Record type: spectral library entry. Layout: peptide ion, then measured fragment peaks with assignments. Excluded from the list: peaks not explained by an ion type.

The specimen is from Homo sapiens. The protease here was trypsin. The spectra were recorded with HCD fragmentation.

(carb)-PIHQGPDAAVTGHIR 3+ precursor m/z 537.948
-----
141.065 Th, 6 (b1)
173.128 Th, 6 (internal-VT-CO)
175.119 Th, 13 (y1)
201.123 Th, 11 (internal-VT)
213.134 Th, 4 (y3++)
251.150 Th, 4 (internal-IH)
288.202 Th, 6 (y2)
292.168 Th, 15 (y5++)
341.700 Th, 7 (y6++)
391.208 Th, 8 (b3)
394.687 Th, 7 (b7++)
425.261 Th, 7 (y3)
482.282 Th, 36 (y4)
519.266 Th, 15 (b4)
565.313 Th, 4 (y5-H2O)
576.283 Th, 10 (b5)
583.330 Th, 100 (y5)
682.397 Th, 39 (y6)
753.439 Th, 17 (y7)
788.365 Th, 28 (b7)
859.405 Th, 30 (b8)
930.439 Th, 30 (b9)
1029.501 Th, 4 (b10)
-----
Chance of being right: 0.99

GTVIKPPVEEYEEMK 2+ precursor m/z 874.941
-----
102.056 Th, 2 (imm(E))
104.054 Th, 2 (imm(M))
129.103 Th, 72 (y1-H2O)
130.087 Th, 6 (y1-NH3)
136.076 Th, 9 (imm(Y))
141.066 Th, 2 (b2-H2O)
147.113 Th, 9 (y1)
159.077 Th, 3 (b2)
169.134 Th, 6 (internal-PV-CO)
195.113 Th, 3 (internal-PP)
197.129 Th, 5 (internal-PV)
240.134 Th, 100 (b3-H2O)
242.187 Th, 13 (internal-IK)
258.145 Th, 18 (b3)
259.092 Th, 2 (internal-EE)
278.156 Th, 9 (y2)
294.182 Th, 8 (internal-PPV)
326.170 Th, 2 (internal-PVE)
389.185 Th, 5 (y3-H2O)
422.157 Th, 2 (internal-EEY)
423.225 Th, 11 (internal-PPVE)
455.211 Th, 3 (internal-PVEE)
536.238 Th, 5 (y4)
552.268 Th, 10 (internal-PPVEE)
596.376 Th, 2 (b6)
625.785 Th, 6 (y10++)
699.296 Th, 2 (y5)
715.334 Th, 5 (internal-PPVEEY)
828.343 Th, 2 (y6)
957.389 Th, 2 (y7)
1153.509 Th, 7 (y9)
1250.562 Th, 31 (y10)
1378.651 Th, 2 (y11)
-----
Chance of being right: 0.99

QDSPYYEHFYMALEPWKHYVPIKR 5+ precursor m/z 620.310
-----
110.072 Th, 12 (imm(H))
120.082 Th, 17 (imm(F))
136.076 Th, 45 (imm(Y))
175.120 Th, 16 (y1)
227.067 Th, 8 (b2-NH3)
244.095 Th, 9 (b2)
257.180 Th, 31 (y4++)
284.141 Th, 14 (internal-PW)
303.215 Th, 7 (y2)
412.238 Th, 9 (internal-PWK)
416.300 Th, 9 (y3)
441.931 Th, 17 (y10+++)
456.776 Th, 13 (y7++)
513.354 Th, 100 (y4)
575.239 Th, 10 (b9-H2O++)
612.423 Th, 9 (y5)
616.909 Th, 7 (prec-NH3^5)
656.769 Th, 14 (b10-H2O++)
662.391 Th, 58 (y10++)
717.906 Th, 14 (y11-H2O++)
722.291 Th, 14 (b11-H2O++)
722.795 Th, 14 (b11-H2O++ isotope)
757.807 Th, 19 (b12-H2O++)
775.485 Th, 16 (y6)
783.452 Th, 11 (y12++)
811.430 Th, 9 (internal-PWKHYV)
818.973 Th, 11 (y13++)
819.477 Th, 14 (y13++ isotope)
865.339 Th, 7 (b7-H2O)
884.501 Th, 8 (y14++)
912.547 Th, 23 (y7)
966.032 Th, 7 (y15++)
-----
Chance of being right: 0.99